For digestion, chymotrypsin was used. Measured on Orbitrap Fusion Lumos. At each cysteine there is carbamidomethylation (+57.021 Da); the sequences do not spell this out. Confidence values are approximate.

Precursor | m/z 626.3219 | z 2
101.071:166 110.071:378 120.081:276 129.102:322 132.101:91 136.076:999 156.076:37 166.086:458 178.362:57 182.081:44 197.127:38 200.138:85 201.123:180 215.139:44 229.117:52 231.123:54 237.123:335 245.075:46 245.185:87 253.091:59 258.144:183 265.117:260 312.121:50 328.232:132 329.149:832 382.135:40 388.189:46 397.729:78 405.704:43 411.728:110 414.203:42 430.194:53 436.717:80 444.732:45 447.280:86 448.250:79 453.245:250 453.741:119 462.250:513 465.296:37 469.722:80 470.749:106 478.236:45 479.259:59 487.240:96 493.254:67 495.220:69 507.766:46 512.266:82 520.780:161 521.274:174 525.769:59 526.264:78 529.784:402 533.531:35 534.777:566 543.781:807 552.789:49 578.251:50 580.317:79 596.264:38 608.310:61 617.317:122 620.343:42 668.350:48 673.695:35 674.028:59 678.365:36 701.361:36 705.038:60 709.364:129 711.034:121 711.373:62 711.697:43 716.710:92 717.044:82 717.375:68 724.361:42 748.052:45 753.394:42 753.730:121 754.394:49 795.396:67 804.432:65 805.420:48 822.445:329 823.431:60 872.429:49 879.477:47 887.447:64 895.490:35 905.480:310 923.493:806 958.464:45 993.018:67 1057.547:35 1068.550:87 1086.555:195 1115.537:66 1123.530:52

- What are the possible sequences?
  1. KAKHDELTYF, probability 99%

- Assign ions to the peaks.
  166.086	y1 +F
329.149	y2 +Y
430.194	y3 +T
1123.530	y9
200.138	b2 +KA
328.232	b3 +K
465.296	b4 +H
580.317	b5 +D
709.364	b6 +E
822.445	b7 +L
411.728	b7 2+
923.493	b8 +T
462.250	b8 2+
1086.555	b9 +Y
543.781	b9 2+
447.280	b4-H2O
804.432	b7-H2O
805.420	b7-NH3
905.480	b8-H2O
453.245	b8-H2O 2+
453.741	b8-NH3 2+
1068.550	b9-H2O
534.777	b9-H2O 2+
617.317	p-H2O 2+
197.127	internal-LT-H2O
215.139	internal-LT
237.123	internal-TY-CO
245.075	internal-DE
253.091	internal-HD
265.117	internal-TY
382.135	internal-HDE
495.220	internal-HDEL
110.071	immonium H
120.081	immonium F
136.076	immonium Y